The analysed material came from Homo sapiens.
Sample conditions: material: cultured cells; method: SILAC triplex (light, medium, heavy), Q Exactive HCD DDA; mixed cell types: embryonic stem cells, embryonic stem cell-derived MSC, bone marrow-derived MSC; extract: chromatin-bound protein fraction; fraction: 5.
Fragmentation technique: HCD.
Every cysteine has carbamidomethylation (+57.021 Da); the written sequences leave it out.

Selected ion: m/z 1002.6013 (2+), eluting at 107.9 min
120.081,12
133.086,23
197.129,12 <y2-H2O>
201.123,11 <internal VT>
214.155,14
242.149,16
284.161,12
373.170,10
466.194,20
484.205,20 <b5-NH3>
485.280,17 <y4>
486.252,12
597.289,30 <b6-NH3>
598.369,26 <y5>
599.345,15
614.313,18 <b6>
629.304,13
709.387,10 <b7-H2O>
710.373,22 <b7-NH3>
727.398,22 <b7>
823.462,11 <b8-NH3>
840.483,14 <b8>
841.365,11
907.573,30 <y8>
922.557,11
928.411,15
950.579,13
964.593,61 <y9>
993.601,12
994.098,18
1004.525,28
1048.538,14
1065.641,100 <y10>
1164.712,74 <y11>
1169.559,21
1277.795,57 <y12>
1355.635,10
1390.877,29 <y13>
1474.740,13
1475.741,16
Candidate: [+43.0058]-Q[+0.9840]LASGLLLVTGPLVLNRVP (90%)
Molecular formula: C91H158N24O26 | Calculated monoisotopic mass: 2003.1779 Da | Error: +5.1 ppm | Explained intensity: 63% | Backbone bonds with an ion: 8 of 18 | Protein match: Large ribosomal subunit protein eL6 (RPL6, Q02878) | Location: 167-185 | Order taken from the database: Q1-L6, P12-V14, N16-P19